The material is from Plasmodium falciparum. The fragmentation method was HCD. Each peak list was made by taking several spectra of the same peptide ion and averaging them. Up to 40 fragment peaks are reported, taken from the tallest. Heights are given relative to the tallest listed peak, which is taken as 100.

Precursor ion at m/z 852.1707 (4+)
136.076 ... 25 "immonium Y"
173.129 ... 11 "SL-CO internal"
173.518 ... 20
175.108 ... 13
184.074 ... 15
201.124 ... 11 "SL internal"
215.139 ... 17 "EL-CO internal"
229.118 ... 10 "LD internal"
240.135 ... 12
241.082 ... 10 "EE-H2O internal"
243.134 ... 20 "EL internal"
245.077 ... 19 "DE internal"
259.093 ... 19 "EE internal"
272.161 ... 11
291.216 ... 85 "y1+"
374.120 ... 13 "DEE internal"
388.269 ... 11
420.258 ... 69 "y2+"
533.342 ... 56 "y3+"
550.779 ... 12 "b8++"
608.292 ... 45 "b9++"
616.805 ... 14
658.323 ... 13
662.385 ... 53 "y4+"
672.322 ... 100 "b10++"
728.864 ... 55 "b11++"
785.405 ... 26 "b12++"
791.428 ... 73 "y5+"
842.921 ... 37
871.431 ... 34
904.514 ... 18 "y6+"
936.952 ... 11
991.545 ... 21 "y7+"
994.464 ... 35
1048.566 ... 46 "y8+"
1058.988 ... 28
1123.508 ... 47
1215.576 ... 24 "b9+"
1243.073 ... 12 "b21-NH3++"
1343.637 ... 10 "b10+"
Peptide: (itraq4)-SRYGESYLDQILNGMDEELGSLEELEK(itraq4)
Confidence: confident, 99%
PTMs: an iTRAQ 4-plex tag on the N-terminus and an iTRAQ 4-plex tag on K27
Molecular formula: C141[13C]6H233N35[15N]2O53S
Monoisotopic mass: 3404.6537 Da
Order not shown by the fragments: S1-L8, N13-L19